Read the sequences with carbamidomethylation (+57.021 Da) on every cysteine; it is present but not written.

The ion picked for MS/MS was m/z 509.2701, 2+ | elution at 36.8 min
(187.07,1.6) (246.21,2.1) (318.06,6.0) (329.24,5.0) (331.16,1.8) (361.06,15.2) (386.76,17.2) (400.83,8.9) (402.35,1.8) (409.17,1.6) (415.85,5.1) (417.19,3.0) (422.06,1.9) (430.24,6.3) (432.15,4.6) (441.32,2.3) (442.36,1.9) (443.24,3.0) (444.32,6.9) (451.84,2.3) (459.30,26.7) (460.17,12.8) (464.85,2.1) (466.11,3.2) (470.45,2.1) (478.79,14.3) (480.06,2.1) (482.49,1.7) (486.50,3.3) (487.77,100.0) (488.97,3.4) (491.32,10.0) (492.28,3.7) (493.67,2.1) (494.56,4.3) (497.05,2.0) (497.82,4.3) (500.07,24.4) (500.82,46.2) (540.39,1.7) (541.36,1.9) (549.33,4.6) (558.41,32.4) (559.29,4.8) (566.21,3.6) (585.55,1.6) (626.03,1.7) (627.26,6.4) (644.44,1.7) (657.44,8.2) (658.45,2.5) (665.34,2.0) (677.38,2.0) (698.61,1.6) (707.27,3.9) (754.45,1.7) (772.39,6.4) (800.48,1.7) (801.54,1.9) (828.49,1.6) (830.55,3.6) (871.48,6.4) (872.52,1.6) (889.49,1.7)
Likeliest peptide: [Carbamyl]-SDDVVGRVK
ID confidence: good
Modifications: carbamylation on the N-terminus | Molecular formula: C41H72N14O16 | Cleavages seen: 6 of 8 | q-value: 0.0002 | Source protein: DNA-directed RNA polymerase subunit beta (rpoB, P37870) | Protein's organism: Bacillus subtilis
Peak assignments: 246.21 is y2 | 459.30 is y4 | 558.41 is y5 | 657.44 is y6 | 329.24 is y6^2 | 444.32 is y8^2 | 361.06 is b3 | 460.17 is b4 | 559.29 is b5 | 871.48 is b8 | 441.32 is y4-H2O | 432.15 is a4 | 386.76 is y7^2 or b7^2 | 500.07 is prec-H2O^2 | 658.45 is y6 isotope | 872.52 is b8 isotope

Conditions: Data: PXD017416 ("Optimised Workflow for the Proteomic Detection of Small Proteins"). Sample from Bacillus subtilis subsp. subtilis str. 168. Recorded for this sample: strain: 168 trp+; material: cells; extract: Lys-C digest; method: LTQ Orbitrap Elite, CID. The data were collected using CID fragmentation. Fragment masses are of low resolution, good to about 0.5 m/z.